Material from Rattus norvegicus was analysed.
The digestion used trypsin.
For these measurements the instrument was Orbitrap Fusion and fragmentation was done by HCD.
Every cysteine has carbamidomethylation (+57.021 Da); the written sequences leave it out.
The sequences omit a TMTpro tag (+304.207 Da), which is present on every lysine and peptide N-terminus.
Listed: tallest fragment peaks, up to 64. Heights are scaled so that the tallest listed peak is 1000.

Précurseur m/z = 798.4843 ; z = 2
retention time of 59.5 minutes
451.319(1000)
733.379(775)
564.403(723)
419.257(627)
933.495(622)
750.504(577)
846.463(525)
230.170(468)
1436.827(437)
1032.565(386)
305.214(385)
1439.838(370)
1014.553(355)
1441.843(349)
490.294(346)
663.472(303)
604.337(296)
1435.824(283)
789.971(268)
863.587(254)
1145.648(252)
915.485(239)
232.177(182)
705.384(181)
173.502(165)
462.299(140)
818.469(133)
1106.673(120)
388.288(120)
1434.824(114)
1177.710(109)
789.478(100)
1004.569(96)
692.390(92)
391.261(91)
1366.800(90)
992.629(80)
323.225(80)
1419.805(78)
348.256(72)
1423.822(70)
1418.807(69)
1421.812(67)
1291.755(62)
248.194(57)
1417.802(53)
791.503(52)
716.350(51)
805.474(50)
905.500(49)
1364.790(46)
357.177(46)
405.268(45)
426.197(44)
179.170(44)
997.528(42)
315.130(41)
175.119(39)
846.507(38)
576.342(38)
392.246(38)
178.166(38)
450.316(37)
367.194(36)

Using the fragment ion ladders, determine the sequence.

The precursor at m/z 798.4843, charge 2+, has a neutral mass of 1594.954 Da.

Beginning at water plus a proton (19.018), read the y ions from the C-terminus:
y1 451.319: +432.301 = K(+304.21)
y2 564.403: +113.084 = L/I
y3 663.472: +99.069 = V
y4 750.504: +87.032 = S
y5 863.587: +113.083 = L/I
y6 992.629: +129.042 = E
y7 1106.673: +114.044 = N
y8 1177.710: +71.037 = A
End of the y ladder to MH+: 418.25 = N with the terminal +304.21

With a proton (1.007) as the starting point, the b ladder from the N-terminus reads:
b1 419.257: +418.250 = N with the terminal +304.21
b2 490.294: +71.037 = A
b3 604.337: +114.043 = N
b4 733.379: +129.042 = E
b5 846.463: +113.084 = L/I
b6 933.495: +87.032 = S
b7 1032.565: +99.070 = V
b8 1145.648: +113.083 = L/I
Subtract the last b ion from the whole peptide (MH+, less water): 432.30 = K(+304.21)

So the match is NANELSVLK, and its mass works out to 1594.954 Da. The masses do not tell L from I, so that choice is not read from the ladders.

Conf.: 99%
Marked peaks: whole tag at 305.214 | int(ANE) at 315.130 | int(NEL) at 357.177 | a1 at 391.261 | b1 at 419.257 | y1 at 451.319 | a2 at 462.299 | b2 at 490.294 | y2 at 564.403 | a3 at 576.342 | b3 at 604.337 | y3 at 663.472 | a4 at 705.384 | b4-NH3 at 716.350 | b4 at 733.379 | y4 at 750.504 | precursor-H2O^2 at 789.478 | precursor-NH3^2 at 789.971 | a5 at 818.469 | b5 at 846.463 | y5 at 863.587 | a6 at 905.500 | b6-H2O at 915.485 | b6 at 933.495 | y6 at 992.629 | a7 at 1004.569 | b7-H2O at 1014.553 | b7 at 1032.565 | y7 at 1106.673 | b8 at 1145.648 | y8 at 1177.710